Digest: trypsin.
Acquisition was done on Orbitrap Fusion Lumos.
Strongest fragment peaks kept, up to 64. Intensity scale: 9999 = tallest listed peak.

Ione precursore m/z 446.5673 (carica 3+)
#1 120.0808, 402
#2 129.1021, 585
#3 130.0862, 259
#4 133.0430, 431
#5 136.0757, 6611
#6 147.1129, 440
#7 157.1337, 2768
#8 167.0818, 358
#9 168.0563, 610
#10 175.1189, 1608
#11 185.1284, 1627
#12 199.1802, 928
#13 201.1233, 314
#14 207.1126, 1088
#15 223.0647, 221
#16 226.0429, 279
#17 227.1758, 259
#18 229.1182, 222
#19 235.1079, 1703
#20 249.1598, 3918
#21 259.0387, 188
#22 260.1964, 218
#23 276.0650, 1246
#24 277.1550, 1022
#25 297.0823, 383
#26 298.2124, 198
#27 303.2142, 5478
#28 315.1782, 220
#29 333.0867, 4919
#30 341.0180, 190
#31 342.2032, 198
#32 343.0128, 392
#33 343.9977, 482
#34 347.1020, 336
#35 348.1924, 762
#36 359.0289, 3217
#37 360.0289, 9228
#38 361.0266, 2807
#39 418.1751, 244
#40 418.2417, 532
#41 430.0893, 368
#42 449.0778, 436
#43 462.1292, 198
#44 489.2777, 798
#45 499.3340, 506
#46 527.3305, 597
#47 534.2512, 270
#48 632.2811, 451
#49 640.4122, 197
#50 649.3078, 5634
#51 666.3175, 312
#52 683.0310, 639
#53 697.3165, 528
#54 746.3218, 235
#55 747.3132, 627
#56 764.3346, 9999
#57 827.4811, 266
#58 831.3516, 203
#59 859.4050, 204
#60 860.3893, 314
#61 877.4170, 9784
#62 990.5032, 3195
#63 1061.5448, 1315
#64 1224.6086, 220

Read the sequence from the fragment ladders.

For the precursor at m/z 446.5673 in charge state 3+, the neutral mass is 1336.680 Da.

y ions in order from the C-terminus, measured from water plus a proton (19.018):
y1 175.1189: +156.1011 = R
y2 303.2142: +128.0953 = K
y3 418.2417: +115.0275 = D
y4 489.2777: +71.0360 = A
y5 649.3078: +160.0301 = C(+57.02)
y6 764.3346: +115.0268 = D
y7 877.4170: +113.0824 = L/I
y8 990.5032: +113.0862 = L/I
y9 1061.5448: +71.0416 = A
y10 1224.6086: +163.0638 = Y
Intact peptide (MH+) less the final y ion: 113.08 = L/I

Series: b; read from: N-terminus; start: a proton (1.007):
b2 277.1550: +276.1477 = possibly L/I + Y (order not shown)
b3 348.1924: +71.0374 = A

The matching sequence is LYALLDC(+57.02)ADKR, which has a calculated mass of 1336.681 Da. These steps cannot tell L from I.

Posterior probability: 99%
Peak labels: {"133.0430": "immonium C(cam)", "136.0757": "immonium Y", "157.1337": "internal AL-CO", "175.1189": "y1", "185.1284": "internal AL", "199.1802": "internal LL-CO", "201.1233": "internal LD-CO", "207.1126": "internal YA-CO", "227.1758": "internal LL", "229.1182": "internal LD", "235.1079": "internal YA", "249.1598": "a2", "276.0650": "internal DC(+57.02)", "277.1550": "b2", "298.2124": "internal ALL", "303.2142": "y2", "342.2032": "internal LLD", "347.1020": "internal DC(+57.02)A", "348.1924": "b3", "418.2417": "y3", "462.1292": "internal DC(+57.02)AD", "489.2777": "y4", "632.2811": "y5-NH3", "649.3078": "y5", "746.3218": "y6-H2O", "747.3132": "y6-NH3", "764.3346": "y6", "859.4050": "y7-H2O", "860.3893": "y7-NH3", "877.4170": "y7", "990.5032": "y8", "1061.5448": "y9", "1224.6086": "y10"}